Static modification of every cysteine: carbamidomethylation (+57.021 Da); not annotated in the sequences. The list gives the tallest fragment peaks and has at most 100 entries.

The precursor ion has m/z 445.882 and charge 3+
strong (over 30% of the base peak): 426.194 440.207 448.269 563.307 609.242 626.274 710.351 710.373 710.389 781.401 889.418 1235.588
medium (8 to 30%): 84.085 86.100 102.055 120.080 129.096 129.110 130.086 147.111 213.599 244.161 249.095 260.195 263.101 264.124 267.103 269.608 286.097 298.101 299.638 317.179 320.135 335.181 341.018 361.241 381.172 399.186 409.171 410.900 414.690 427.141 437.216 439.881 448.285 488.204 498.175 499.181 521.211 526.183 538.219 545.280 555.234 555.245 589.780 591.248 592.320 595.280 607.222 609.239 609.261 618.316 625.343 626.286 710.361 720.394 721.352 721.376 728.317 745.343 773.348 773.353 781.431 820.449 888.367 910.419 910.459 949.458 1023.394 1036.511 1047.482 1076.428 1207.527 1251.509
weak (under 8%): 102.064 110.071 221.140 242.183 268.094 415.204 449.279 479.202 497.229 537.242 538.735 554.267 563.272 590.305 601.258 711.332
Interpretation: KCHEAFDSTLK [almost certain, 99%]
Modified residues: only the fixed ones
Share of listed intensity explained: 49%
Precursor neutral mass: 1334.624 Da
Order taken from the database: none
Fragment matches: 563.307 y_5, 710.373 y_6, 426.194 b_3, 440.207 precursor-NH3(3+), 626.274 b_5, 609.242 b_5-NH3, 781.401 y_7, 448.269 y_4, 120.080 Imm-F, 260.195 y_2, 147.111 y_1, 745.343 a_6, 555.234 b_4, 773.348 b_6, 1207.527 y_10, 298.101 CH internal, 439.881 precursor-H2O(3+), 427.141 CHE internal, 910.459 y_8, 409.171 b_3-NH3, 130.086 y_1-NH3, 595.280 b_10(2+), 1076.428 b_9, 102.055 Imm-E, 263.101 FD internal, 545.280 y_5-H2O, 888.367 b_7, 538.219 b_4-NH3, 361.241 y_3, 269.608 b_4-NH3(2+), 488.204 b_8(2+), 1047.482 y_9, 213.599 b_3(2+), 498.175 CHEA internal, 479.202 b_8-H2O(2+), 449.279 y_4 13C, 110.071 Imm-H, 242.183 y_2-H2O, 538.735 b_9(2+), 537.242 b_4-H2O

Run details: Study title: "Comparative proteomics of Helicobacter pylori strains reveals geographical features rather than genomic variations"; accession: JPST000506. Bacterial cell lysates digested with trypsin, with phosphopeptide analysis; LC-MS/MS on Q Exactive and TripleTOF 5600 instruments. Sample details: organism: Helicobacter pylori. Proteins were proteolysed with trypsin.